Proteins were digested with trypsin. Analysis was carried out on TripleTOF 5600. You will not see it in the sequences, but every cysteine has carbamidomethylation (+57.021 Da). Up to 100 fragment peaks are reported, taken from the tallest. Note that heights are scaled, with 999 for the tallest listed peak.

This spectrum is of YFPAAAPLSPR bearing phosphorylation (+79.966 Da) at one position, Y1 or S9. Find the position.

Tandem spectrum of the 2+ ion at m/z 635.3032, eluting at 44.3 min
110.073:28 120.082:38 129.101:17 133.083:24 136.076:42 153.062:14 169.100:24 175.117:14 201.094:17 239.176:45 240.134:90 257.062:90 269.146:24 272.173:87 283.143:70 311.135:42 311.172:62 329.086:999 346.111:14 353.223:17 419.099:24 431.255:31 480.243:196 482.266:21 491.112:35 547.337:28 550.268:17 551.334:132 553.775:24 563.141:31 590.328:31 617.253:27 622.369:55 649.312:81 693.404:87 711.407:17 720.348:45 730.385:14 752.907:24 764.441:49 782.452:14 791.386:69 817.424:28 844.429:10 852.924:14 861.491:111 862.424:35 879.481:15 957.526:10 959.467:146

For y9^2+ at 480.243, y5 at 649.312 and y9 at 959.467, S9 gives a match and placement on Y1 gives none. The modified residue is S9: YFPAAAPLS[+79.9663]PR.

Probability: 0.99
Peak labels: y1 (175.12) | y2 (272.17) | y5 (649.31) | y6 (720.35) | y7 (791.39) | y8 (862.42) | y9 (959.47) | y9^2+ (480.24) | y10^2+ (553.78) | b2 (311.14) | b5 (550.27) | y5-H3PO4 (551.33) | y6-H3PO4 (622.37) | y7-H3PO4 (693.40) | y8-H3PO4 (764.44) | y9-H3PO4 (861.49) | y9-H3PO4^2+ (431.26) | a2 (283.14) | internal PAA (240.13) | internal PAAA (311.17) | internal AAPL (353.22) | imm F (120.08) | imm Y (136.08)